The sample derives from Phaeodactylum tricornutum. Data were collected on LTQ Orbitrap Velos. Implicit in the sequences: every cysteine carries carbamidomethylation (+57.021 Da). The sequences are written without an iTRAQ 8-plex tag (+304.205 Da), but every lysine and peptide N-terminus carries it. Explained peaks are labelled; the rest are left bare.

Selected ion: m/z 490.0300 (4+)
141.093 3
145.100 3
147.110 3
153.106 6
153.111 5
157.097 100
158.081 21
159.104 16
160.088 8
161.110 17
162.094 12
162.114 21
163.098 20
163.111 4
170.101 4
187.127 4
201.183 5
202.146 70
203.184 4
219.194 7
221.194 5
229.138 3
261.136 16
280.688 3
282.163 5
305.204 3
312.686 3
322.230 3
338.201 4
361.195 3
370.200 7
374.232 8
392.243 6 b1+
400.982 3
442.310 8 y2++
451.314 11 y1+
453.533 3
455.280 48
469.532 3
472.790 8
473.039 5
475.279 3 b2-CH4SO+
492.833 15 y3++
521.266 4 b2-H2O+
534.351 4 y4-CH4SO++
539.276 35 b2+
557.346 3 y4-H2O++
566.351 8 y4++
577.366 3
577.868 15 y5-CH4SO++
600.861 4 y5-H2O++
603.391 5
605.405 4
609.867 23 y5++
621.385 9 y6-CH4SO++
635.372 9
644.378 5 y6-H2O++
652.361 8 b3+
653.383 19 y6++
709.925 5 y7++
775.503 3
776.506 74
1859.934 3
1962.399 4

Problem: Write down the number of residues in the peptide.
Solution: 9 residues.

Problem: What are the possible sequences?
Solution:
1. SM[Oxidation]ISSM[Oxidation]TKK	99%